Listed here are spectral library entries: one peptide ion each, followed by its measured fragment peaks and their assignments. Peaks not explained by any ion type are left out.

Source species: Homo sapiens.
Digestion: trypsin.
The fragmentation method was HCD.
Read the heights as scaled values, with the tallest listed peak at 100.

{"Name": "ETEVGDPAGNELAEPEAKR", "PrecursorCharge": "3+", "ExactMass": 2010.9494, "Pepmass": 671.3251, "peak_list": [[102.06, 50, "a1"], [141.10, 11, "int(PA-CO)"], [169.10, 15, "int(PA)"], [175.12, 36, "y1"], [200.14, 8, "int(AK)"], [201.12, 16, "int(EV-CO)"], [203.10, 18, "a2"], [213.09, 47, "b2-H2O"], [226.12, 8, "int(PAG)"], [229.12, 9, "int(EV)"], [231.10, 17, "b2"], [272.12, 9, "int(VGD)"], [340.16, 9, "int(PAGN)"], [342.13, 44, "b3-H2O"], [360.14, 17, "b3"], [441.20, 9, "b4-H2O"], [469.20, 11, "int(PAGNE)"], [600.35, 56, "y5"], [607.32, 14, "y11^2"], [682.85, 14, "y13-NH3^2"], [691.36, 100, "y13^2"], [729.39, 23, "y6"], [777.38, 29, "y15^2"], [800.43, 34, "y7"], [826.92, 7, "y16^2"], [827.42, 12, "y16^2+i"], [913.51, 20, "y8"], [1042.56, 10, "y9"], [1213.62, 12, "y11"]]}
P(correct): 99%

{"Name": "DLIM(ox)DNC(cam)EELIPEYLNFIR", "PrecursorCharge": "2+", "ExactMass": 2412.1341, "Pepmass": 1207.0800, "peak_list": [[175.12, 7, "y1"], [201.12, 2, "a2"], [228.13, 2, "int(LN)"], [261.16, 2, "int(FI)"], [532.29, 2, "y4-NH3"], [549.32, 3, "y4"], [662.39, 2, "y5"], [825.46, 8, "y6"], [1034.52, 2, "y8-NH3"], [1051.56, 100, "y8"], [1136.43, 5, "b9"], [1164.64, 16, "y9"], [1277.73, 10, "y10"], [1406.77, 21, "y11"], [1535.79, 8, "y12"], [2054.95, 2, "y16-NH3"]]}
P(correct): 99%

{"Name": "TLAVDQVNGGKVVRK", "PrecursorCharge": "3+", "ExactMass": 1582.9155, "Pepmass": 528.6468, "peak_list": [[129.10, 7, "y1-H2O"], [143.12, 21, "int(AV-CO)"], [147.11, 3, "y1"], [171.11, 14, "int(AV)"], [185.13, 2, "int(LA)"], [187.14, 100, "a2"], [215.14, 33, "b2"], [244.09, 10, "int(DQ)"], [286.14, 3, "int(AVD)"], [286.18, 12, "b3"], [303.21, 3, "y2"], [343.16, 6, "int(VDQ)"], [402.28, 3, "y3"], [414.20, 6, "int(AVDQ)"], [429.27, 3, "y8^2"], [478.81, 4, "y9^2"], [501.35, 5, "y4"], [534.32, 8, "y10-NH3^2"], [542.83, 12, "y10^2"], [591.34, 2, "y11-H2O^2"], [600.35, 35, "y11^2"], [649.88, 27, "y12^2"], [676.39, 5, "y13-H2O^2"], [676.89, 11, "y13-NH3^2"], [685.40, 89, "y13^2"], [741.94, 3, "y14^2"], [743.49, 9, "y7"], [840.51, 4, "y8-NH3"], [857.53, 27, "y8"], [956.60, 11, "y9"], [1199.68, 4, "y11"]]}
P(correct): 99%